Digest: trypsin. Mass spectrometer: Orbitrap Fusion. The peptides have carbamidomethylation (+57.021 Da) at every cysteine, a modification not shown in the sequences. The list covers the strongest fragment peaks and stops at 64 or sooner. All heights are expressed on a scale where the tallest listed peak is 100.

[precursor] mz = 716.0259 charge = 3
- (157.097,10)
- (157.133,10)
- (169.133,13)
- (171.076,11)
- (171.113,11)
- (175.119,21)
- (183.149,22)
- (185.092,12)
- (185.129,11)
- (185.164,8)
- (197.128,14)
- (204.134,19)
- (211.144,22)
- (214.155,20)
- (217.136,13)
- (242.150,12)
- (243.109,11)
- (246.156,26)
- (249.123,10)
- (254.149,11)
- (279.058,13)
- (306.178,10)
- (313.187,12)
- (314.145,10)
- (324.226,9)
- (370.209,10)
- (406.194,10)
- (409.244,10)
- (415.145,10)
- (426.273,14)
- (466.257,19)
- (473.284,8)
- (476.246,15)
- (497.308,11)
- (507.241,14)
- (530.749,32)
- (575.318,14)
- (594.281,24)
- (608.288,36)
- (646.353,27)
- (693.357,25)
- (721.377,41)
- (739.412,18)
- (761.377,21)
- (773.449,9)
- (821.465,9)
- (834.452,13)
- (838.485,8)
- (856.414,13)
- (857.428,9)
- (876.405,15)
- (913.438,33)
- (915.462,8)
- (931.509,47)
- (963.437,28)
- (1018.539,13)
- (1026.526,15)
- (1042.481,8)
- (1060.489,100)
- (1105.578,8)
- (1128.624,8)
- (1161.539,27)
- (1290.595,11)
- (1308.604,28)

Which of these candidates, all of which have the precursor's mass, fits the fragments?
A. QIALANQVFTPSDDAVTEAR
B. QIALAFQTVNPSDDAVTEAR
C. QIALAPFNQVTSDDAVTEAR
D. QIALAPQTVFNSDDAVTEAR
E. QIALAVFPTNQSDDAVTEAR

Candidate A, QIALANQVFTPSDDAVTEAR.

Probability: 90%
Fragment matches:
157.097  int. PS-CO
157.133  int. IA-CO
171.113  int. AV
175.119  y1
185.092  int. PS
185.129  int. IA
214.155  a2
242.150  b2
243.109  int. NQ
246.156  y2
249.123  int. FT
313.187  b3
314.145  int. ANQ
370.209  int. ALAN
409.244  b4-NH3
415.145  int. PSDD
426.273  b4
476.246  y4
497.308  b5
530.749  y10 2+
575.318  y5
646.353  y6
739.412  b7
761.377  y7
838.485  b8
876.405  y8
963.437  y9
1042.481  y10-H2O
1060.489  y10
1161.539  y11
1290.595  y12-H2O
1308.604  y12
Probably co-isolated: VIDHEVYGLTSPLLTTSDGK/3 at m/z 715.71, with y2 204.134, y4 406.194, y5 507.241, y6 608.288, b6 693.357, y7 721.377, y8 834.452, b7 856.414, b8 913.438, y9 931.509, y10 1018.539, b9 1026.526